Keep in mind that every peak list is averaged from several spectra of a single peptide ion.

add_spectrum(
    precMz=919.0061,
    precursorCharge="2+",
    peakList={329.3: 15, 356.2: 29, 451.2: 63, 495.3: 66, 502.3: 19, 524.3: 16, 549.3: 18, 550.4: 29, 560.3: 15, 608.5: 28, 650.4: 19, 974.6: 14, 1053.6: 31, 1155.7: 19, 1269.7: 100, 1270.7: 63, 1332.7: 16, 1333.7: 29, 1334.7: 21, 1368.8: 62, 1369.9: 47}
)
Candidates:
1. EPEIVDTANFLITL[Label:13C(6)]GAK | probable
Modified residues: a heavy SILAC label on L14 | Molecular formula: C77[13C]6H135N19O27 | Theoretical neutral mass: 1835.9976 Da | Bonds covered: 6 of 16
Marked peaks: 495.3: y5, 608.5: y6 +I, 1053.6: y10, 1269.7: y12 +DT, 1368.8: y13 +V, 356.2: b3 +EPE, 451.2: b4-H2O, 550.4: b5-H2O, 1270.7: y12 13C, 1369.9: y13 13C

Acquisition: The sample originates from Escherichia coli. Spectra were acquired by HCD fragmentation. Fragments were measured at unit resolution, so match them within 0.5 m/z.